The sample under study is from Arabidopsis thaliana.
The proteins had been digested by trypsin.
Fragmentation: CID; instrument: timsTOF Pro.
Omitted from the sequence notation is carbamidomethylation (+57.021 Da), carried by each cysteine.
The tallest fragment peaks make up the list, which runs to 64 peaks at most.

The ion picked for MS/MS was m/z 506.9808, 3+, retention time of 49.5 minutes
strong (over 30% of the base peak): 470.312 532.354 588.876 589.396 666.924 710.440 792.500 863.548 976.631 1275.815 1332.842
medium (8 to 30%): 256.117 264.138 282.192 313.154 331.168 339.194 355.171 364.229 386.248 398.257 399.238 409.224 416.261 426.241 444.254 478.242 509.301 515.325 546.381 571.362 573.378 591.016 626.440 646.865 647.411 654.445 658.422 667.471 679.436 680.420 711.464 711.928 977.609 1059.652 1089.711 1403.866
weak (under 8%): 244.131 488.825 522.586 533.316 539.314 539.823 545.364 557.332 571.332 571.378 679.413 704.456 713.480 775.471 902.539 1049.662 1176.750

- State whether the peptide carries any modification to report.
  None.

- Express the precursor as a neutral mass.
  1517.921 Da, i.e. (m/z − 1.00728) × 3.

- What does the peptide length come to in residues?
  Length: 14 residues.

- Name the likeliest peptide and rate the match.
  VSGVSLLALFKEKK, probability 0.99

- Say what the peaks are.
  b3+ 244.13, SGVS internal 331.17, y3-H2O+ 386.25, y8++ 488.83, y4-NH3+ 515.33, y4+ 532.35, FKEK internal 533.32, y9++ 545.36, y10++ 588.88, y12-NH3++ 658.42, y12++ 666.92, y5+ 679.41, y13++ 710.44, y6-NH3+ 775.47, y6+ 792.50, y7+ 863.55, y8+ 976.63, y9+ 1089.71, y10+ 1176.75, y11+ 1275.82, y12+ 1332.84

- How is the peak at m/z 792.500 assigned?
  m/z 792.500 is identified as y6+, representing the last 6 residues (LFKEKK), charge 1+.

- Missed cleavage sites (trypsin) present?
  The number of missed sites is 2: after K11 and K13.

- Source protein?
  Small ribosomal subunit protein uS12z (RPS23A, Q9SF35), residues 124 to 137; it is shared, with other genes numbering 3.